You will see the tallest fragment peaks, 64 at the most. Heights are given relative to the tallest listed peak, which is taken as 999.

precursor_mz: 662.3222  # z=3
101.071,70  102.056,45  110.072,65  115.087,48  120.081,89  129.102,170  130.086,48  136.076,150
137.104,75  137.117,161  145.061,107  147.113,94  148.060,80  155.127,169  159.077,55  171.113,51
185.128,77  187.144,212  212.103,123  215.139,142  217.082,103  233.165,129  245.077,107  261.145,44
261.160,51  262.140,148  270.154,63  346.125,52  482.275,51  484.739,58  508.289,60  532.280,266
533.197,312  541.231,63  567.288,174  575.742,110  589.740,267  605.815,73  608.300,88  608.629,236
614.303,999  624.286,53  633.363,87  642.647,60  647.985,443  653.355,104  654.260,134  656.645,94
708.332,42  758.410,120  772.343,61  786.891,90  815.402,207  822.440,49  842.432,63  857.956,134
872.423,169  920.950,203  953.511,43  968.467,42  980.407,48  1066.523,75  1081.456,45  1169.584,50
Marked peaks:
102.056: imm(E)
129.102: y1-H2O
130.086: y1-NH3
145.061: b1
147.113: y1
262.140: y2
567.288: y9++
614.303: y16+++
656.645: precursor-NH3+++
786.891: y13++
815.402: y14++
872.423: y15++
920.950: y16++
Peptide: [Carbamyl]-TPNGPNIDKKEEDLEDK (confidence 90%)
PTMs: carbamylation on the N-terminus | Observed mass: 1983.945 Da | Stretches of unproven order: P5-D8, K9-E15

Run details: The sample comes from Homo sapiens. Recorded for this sample: material: cells; strain: 143B.TK- and its rho0 derivative (mixed); method: SILAC labelling, Q Exactive; silac mix: rho0 cells versus parental 143B.TK- cells. The sample was digested using trypsin. Fragmentation method: HCD.